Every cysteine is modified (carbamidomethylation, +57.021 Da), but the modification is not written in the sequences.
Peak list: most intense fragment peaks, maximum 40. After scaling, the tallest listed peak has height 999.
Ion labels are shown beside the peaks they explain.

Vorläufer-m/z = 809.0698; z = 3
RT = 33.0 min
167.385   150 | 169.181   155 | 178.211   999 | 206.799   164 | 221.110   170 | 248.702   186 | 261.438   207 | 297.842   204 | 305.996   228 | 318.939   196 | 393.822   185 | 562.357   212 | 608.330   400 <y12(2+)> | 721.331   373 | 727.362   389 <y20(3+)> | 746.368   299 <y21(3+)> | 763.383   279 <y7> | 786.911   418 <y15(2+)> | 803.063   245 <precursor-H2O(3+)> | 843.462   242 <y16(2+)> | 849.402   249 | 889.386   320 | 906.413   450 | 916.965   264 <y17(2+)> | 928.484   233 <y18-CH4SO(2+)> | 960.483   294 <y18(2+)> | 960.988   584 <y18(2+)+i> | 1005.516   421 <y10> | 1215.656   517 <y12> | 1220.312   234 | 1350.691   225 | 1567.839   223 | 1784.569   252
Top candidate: STGPYSM[+15.9949]ITQQPLGGKAQFGGQR 0.90
Modifications: oxidation on M7 | Calculated mass: 2424.1856 Da | Precursor error: +0.8 ppm | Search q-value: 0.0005 | Protein match: DNA-directed RNA polymerase subunit beta (rpoB, P60281) | Residues: 1036-1058 | Protein's organism: Mycolicibacterium smegmatis | Precursor neutral mass: 2424.188 Da | Order not fixed by the main ion series: S1-T2, P4-Y5, T9-Q11, P12-L13, G14-K16, A17-R23

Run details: The sample material stems from Mycolicibacterium smegmatis. For digestion, trypsin was used. The instrument was Orbitrap Fusion Lumos, and the fragmentation method was HCD.